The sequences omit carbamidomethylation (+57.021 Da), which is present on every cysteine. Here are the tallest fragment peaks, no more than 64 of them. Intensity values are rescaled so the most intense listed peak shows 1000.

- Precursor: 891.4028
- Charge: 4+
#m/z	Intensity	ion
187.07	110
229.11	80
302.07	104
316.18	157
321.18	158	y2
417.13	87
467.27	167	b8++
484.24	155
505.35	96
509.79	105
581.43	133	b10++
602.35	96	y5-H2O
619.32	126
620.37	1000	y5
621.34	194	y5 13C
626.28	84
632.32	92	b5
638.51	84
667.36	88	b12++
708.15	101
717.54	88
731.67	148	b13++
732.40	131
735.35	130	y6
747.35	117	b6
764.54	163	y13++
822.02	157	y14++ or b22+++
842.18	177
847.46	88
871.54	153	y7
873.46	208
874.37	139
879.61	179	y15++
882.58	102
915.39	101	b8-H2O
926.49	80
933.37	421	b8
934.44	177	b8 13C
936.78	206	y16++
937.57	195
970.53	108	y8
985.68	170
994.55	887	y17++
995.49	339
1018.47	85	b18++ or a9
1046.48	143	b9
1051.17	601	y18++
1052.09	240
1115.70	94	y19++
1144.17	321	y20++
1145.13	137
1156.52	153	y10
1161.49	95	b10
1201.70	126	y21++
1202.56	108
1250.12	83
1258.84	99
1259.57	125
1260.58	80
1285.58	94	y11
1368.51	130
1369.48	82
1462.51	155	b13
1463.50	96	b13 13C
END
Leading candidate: K(+8)K(+8)EDDDGEIDDGEIDDDDLEEGEVK(+8)DPSDR(+10)K(+8), very high, 99%
Modifications: a heavy SILAC label on K1, a heavy SILAC label on K2, a heavy SILAC label on K25, a heavy SILAC label on R30 and a heavy SILAC label on K31 | Elemental formula: C111[13C]30H222N26[15N]12O67 | Calculated mass: 3561.5783 Da | Precursor error: +1.1 ppm | Matched intensity: 63% | Bonds covered: 19 of 30 | From protein: Zinc finger CCCH domain-containing protein 18 (ZC3H18, Q86VM9) | Organism: Homo sapiens | Precursor neutral mass: 3561.582 Da

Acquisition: The biological material was derived from Homo sapiens. Recorded on Orbitrap Fusion. Fragment m/z values are accurate only to about 0.5.